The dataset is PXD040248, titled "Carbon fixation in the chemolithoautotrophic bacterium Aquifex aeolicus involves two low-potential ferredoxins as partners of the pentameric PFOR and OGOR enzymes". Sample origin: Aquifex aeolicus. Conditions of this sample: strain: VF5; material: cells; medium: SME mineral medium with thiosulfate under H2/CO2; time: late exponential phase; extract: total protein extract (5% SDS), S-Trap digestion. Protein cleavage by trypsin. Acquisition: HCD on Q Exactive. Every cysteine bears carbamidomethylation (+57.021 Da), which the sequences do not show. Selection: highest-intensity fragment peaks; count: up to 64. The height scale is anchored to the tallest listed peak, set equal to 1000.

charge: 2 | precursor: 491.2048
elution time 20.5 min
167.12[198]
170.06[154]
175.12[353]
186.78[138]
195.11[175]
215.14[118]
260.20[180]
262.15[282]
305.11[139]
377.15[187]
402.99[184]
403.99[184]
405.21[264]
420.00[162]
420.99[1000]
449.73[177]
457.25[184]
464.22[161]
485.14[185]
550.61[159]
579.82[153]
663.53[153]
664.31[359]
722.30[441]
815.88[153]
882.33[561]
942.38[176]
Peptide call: VCEEGMEK
How sure: probable
Other possibilities: none in contention
Elemental formula: C38H64N10O16S2
Theoretical neutral mass: 980.3943 Da
Mass error: +0.7 ppm
Bonds covered: 3 of 7
From protein: Thiol:disulfide interchange protein (dsbC, O67863)
Measured neutral mass: 980.395 Da
Peaks accounted for: 882.33 = y7+, 722.30 = y6+, 464.22 = y4+